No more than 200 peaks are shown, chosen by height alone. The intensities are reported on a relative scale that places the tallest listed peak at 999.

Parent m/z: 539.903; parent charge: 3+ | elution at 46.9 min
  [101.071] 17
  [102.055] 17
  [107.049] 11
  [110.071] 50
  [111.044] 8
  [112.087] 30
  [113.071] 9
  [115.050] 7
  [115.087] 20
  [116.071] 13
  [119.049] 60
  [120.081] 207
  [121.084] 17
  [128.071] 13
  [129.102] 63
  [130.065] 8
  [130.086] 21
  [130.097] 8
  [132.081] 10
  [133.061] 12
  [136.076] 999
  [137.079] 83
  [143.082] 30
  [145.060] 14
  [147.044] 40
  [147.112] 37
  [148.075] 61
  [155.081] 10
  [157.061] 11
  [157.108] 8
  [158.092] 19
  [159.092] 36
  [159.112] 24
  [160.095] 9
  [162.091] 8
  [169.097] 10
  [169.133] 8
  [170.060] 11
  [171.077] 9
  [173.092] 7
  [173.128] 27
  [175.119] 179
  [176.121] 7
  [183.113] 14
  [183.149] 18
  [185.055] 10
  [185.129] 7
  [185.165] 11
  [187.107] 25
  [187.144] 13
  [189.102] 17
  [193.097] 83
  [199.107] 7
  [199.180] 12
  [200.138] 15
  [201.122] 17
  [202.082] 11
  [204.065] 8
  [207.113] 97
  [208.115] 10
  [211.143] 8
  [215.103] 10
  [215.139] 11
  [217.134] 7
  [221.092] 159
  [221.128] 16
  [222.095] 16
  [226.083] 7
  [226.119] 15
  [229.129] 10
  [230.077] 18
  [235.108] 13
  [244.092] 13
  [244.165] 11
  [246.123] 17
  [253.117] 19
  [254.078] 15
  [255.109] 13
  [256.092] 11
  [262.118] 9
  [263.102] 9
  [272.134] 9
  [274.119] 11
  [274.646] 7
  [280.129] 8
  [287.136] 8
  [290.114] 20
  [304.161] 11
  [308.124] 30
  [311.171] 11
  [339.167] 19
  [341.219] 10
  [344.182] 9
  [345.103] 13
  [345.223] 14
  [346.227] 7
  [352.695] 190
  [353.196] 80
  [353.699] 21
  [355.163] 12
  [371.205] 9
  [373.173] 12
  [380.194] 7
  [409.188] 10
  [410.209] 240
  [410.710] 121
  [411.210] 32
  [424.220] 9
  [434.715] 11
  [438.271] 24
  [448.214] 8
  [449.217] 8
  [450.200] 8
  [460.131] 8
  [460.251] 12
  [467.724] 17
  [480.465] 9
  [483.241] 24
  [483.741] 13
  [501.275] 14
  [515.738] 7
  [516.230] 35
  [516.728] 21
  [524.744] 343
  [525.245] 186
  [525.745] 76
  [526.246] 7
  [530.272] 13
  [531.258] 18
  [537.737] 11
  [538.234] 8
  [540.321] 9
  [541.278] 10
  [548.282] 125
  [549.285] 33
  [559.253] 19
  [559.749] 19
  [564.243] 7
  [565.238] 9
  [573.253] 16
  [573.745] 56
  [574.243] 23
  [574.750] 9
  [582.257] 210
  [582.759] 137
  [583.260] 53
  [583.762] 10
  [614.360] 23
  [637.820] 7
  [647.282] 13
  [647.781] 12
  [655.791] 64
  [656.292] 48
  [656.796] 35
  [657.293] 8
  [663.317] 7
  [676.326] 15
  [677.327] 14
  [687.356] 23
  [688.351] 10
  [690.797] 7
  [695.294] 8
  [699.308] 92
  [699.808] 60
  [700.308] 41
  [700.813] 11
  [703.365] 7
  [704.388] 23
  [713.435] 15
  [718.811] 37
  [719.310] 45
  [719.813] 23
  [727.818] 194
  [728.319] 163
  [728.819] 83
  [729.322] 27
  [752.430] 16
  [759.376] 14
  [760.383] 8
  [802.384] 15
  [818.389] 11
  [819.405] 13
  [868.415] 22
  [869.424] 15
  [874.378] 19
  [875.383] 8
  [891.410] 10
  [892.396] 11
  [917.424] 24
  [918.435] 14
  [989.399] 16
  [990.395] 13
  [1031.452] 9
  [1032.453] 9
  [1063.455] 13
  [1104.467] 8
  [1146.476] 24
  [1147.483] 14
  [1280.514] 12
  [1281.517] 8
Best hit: YGSFN(+0.98)NDDRPFER
Probability correct: 95%
Formula: C70H96N20O25
Calculated monoisotopic mass: 1616.6855 Da
Matched intensity: 76%
Backbone bonds with an ion: 12 of 12
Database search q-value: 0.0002
Observed mass: 1616.687 Da
Stretches of unproven order: none
Peak assignments: 136.076 is Imm-Y, 524.744 is y8^2+, 410.209 is y6^2+, 582.257 is y9^2+, 120.081 is Imm-F, 727.818 is y12^2+, 352.695 is y5^2+, 525.245 is y8^2+ isotope, 175.119 is y1, 728.319 is y12^2+ isotope, 221.092 is b2, 582.759 is y9^2+ isotope, 548.282 is y4, 410.710 is y6^2+ isotope, 207.113 is int. SF-28, 699.308 is y11^2+, 137.079 is Imm-Y isotope, 193.097 is a2, 728.819 is y12^2+ 2nd isotope, 353.196 is y5^2+ isotope, 525.745 is y8^2+ 2nd isotope, 655.791 is y10^2+, 699.808 is y11^2+ isotope, 573.745 is y9-17^2+, 583.260 is y9^2+ 2nd isotope, 656.292 is y10^2+ isotope, 719.310 is y12-17^2+, 700.308 is y11^2+ 2nd isotope, 718.811 is y12-18^2+, 516.230 is y8-17^2+, 656.796 is y10^2+ 2nd isotope, 549.285 is y4 isotope, 411.210 is y6^2+ 2nd isotope, 308.124 is b3, 112.087 is Imm-R-17, 729.322 is y12^2+ 3rd isotope, 1146.476 is y9-17, 574.243 is y9-17^2+ isotope, 704.388 is y5, 687.356 is y5-17, 719.813 is y12-17^2+ isotope, 353.699 is y5^2+ 2nd isotope, 516.728 is y8-17^2+ isotope, 290.114 is b3-18, 158.092 is y1-17, 230.077 is int. N(+0.98)N, 531.258 is y4-17, 467.724 is y7^2+, 121.084 is Imm-F isotope, 102.055 is Imm-E, 222.095 is b2 isotope, 573.253 is y9-18^2+, 226.119 is y3^2+, 802.384 is y6-17, 145.060 is int. GS, 1147.483 is y9-17 isotope, 235.108 is int. SF, 819.405 is y6, 530.272 is y4-18, 647.282 is y10-17^2+, 345.103 is int. N(+0.98)ND, 647.781 is y10-17^2+ isotope, 700.813 is y11^2+ 3rd isotope, 304.161 is y2, 202.082 is int. N(+0.98)N-28, 208.115 is int. SF-28 isotope, 583.762 is y9^2+ 3rd isotope, 263.102 is int. FN(+0.98), 1031.452 is y8-17, 272.134 is int. DR, 344.182 is y5-17^2+, 1032.453 is y8-17 isotope, 574.750 is y9-17^2+ 2nd isotope, 657.293 is y10^2+ 3rd isotope, 287.136 is y2-17, 460.131 is int. N(+0.98)NDD, 157.108 is y1-18, 280.129 is a3, 515.738 is y8-18^2+, 274.646 is y4^2+, 176.121 is y1 isotope, 690.797 is y11-17^2+, 526.246 is y8^2+ 3rd isotope

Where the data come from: The analysed material came from Drosophila melanogaster. The proteins underwent trypsin digestion. Precursors were fragmented using HCD; instrument: Q Exactive.